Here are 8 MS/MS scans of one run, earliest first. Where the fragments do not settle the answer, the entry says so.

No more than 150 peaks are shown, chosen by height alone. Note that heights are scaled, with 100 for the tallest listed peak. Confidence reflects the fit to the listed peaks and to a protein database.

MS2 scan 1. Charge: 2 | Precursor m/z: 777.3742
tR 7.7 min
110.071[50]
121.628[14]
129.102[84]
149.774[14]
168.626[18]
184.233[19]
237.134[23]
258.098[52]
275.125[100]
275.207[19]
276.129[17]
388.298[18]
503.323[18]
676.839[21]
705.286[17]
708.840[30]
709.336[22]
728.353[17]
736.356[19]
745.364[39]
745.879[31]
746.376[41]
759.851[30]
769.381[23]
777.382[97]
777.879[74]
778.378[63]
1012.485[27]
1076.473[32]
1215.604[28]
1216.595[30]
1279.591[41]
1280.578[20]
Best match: HHGIDAM[Oxidation]SADDLKK
Reliability: good
What each peak is:
* 275.207 = y2
* 388.298 = y3
* 503.323 = y4
* 708.840 = y13²⁺
* 275.125 = b2
* 129.102 = y1-H2O
* 110.071 = imm. H
* 276.129 = b2 iso1
* 709.336 = y13²⁺ iso1

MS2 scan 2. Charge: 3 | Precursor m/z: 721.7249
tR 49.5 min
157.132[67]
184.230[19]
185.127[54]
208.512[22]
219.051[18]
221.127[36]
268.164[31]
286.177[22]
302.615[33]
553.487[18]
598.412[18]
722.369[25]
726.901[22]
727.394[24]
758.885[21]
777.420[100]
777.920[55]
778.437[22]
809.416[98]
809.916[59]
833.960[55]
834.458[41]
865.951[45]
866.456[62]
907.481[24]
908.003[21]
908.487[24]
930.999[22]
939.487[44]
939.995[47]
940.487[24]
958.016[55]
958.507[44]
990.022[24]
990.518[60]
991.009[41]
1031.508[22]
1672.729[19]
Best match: ALTFLTNVTEKAEAVPM[Oxidation]RR
Reliability: good
What each peak is:
* 758.885 = y13²⁺
* 809.416 = y14²⁺
* 865.951 = y15²⁺
* 939.487 = y16²⁺
* 990.022 = y17²⁺
* 185.127 = b2
* 286.177 = b3
* 777.420 = y14-CH4SO²⁺
* 833.960 = y15-CH4SO²⁺
* 930.999 = y16-NH3²⁺
* 958.016 = y17-CH4SO²⁺
* 268.164 = b3-H2O
* 157.132 = a2
* 777.920 = y14-CH4SO²⁺ iso1
* 809.916 = y14²⁺ iso1
* 834.458 = y15-CH4SO²⁺ iso1
* 866.456 = y15²⁺ iso1
* 939.995 = y16²⁺ iso1

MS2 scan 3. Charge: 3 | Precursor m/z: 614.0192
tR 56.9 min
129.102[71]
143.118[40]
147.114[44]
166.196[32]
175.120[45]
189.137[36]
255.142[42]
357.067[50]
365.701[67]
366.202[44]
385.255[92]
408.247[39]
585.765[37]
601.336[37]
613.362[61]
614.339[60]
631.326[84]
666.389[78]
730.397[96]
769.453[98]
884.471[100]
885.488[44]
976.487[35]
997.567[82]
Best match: GIHVSHVIIDGVIDIPR
Reliability: good
What each peak is:
* 175.120 = y1
* 385.255 = y3
* 769.453 = y7
* 884.471 = y8
* 997.567 = y9
* 631.326 = b6
* 730.397 = b7
* 365.701 = b7²⁺
* 255.142 = y2-NH3
* 143.118 = a2
* 366.202 = b7²⁺ iso1

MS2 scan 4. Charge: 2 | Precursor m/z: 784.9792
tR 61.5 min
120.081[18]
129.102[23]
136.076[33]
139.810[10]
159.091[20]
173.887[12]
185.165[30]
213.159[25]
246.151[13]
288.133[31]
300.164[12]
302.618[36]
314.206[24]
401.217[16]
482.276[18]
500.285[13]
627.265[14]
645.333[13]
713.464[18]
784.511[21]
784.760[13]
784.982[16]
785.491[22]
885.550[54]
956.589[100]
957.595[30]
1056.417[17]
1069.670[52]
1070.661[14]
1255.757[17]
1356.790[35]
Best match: IVTWLATAVRPLTK
Reliability: good
What each peak is:
* 713.464 = y6
* 885.550 = y8
* 956.589 = y9
* 1069.670 = y10
* 1255.757 = y11
* 1356.790 = y12
* 213.159 = b2
* 314.206 = b3
* 500.285 = b4
* 129.102 = y1-H2O
* 482.276 = b4-H2O
* 185.165 = a2
* 784.982 = precursor²⁺
* 288.133 = int(TW)
* 401.217 = int(TWL)
* 159.091 = imm. W
* 785.491 = precursor²⁺ iso1
* 957.595 = y9 iso1

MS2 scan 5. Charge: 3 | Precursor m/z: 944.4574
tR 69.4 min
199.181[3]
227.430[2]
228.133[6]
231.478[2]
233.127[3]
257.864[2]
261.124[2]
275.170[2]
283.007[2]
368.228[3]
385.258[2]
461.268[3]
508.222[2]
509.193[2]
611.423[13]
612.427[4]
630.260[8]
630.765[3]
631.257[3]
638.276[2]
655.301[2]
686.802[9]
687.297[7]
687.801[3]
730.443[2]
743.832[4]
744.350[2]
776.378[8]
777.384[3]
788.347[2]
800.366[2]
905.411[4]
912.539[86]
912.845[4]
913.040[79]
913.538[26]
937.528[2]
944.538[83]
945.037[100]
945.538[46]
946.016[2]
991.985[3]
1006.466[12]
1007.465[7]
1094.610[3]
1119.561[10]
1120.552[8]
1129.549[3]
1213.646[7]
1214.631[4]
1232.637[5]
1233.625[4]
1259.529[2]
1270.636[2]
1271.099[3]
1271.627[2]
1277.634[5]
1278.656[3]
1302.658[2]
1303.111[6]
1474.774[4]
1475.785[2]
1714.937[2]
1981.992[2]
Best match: INPYM[Oxidation]TNPC[Carbamidomethyl]HIELILTEGEESVQK
Reliability: good
What each peak is:
* 275.170 = y2
* 461.268 = y4
* 776.378 = y7
* 905.411 = y8
* 1006.466 = y9
* 1119.561 = y10
* 1232.637 = y11
* 1474.774 = y13
* 1981.992 = y17
* 228.133 = b2
* 743.832 = b12²⁺
* 800.366 = b13²⁺
* 1214.631 = y11-H2O
* 509.193 = int(NPC[Carbamidomethyl]H)
* 777.384 = y7 iso1
* 1007.465 = y9 iso1
* 1475.785 = y13 iso1

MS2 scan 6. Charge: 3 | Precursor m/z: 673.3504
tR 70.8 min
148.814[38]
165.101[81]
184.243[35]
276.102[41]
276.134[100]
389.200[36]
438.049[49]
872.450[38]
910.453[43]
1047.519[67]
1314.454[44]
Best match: FQIPGVESIHFVDTTTAR
Reliability: tentative
What each peak is:
* 910.453 = y8
* 1047.519 = y9
* 276.134 = b2
* 165.101 = y3-H2O²⁺

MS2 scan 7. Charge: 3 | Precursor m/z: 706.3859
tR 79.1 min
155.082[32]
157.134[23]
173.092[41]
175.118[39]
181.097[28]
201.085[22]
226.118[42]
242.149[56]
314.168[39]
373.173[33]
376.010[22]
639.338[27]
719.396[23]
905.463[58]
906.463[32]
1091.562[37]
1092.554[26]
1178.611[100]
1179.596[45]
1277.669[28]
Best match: ATAEILGALVSSVADTSVEKR
Reliability: good
What each peak is:
* 175.118 = y1
* 719.396 = y6
* 905.463 = y8
* 1091.562 = y10
* 1178.611 = y11
* 1277.669 = y12
* 639.338 = y12²⁺
* 173.092 = b2
* 373.173 = b4
* 155.082 = b2-H2O
* 226.118 = b3-H2O
* 201.085 = int(AE)
* 242.149 = int(LGA)
* 314.168 = int(AEI)
* 906.463 = y8 iso1

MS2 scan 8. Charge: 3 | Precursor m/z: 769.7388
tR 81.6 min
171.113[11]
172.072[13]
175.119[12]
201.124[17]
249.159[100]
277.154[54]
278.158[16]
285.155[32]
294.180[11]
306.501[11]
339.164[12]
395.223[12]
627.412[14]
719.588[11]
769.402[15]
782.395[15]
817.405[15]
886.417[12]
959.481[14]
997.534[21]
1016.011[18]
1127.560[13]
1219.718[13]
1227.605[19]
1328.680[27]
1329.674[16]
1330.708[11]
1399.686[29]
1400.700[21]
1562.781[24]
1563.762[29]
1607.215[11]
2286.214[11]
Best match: LYIGNLAYATTEGELKEFFK
Reliability: good
What each peak is:
* 294.180 = y2
* 997.534 = y8
* 1227.605 = y10
* 1328.680 = y11
* 1399.686 = y12
* 1562.781 = y13
* 817.405 = y14²⁺
* 959.481 = y17²⁺
* 1016.011 = y18²⁺
* 277.154 = b2
* 249.159 = a2
* 171.113 = int(IG)
* 172.072 = int(GN)
* 285.155 = int(IGN)
* 278.158 = b2 iso1
* 1329.674 = y11 iso1
* 1400.700 = y12 iso1

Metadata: The sample was prepared from Aspergillus brasiliensis CBS 101740. Proteolysis was carried out with trypsin. Run on Q Exactive HF.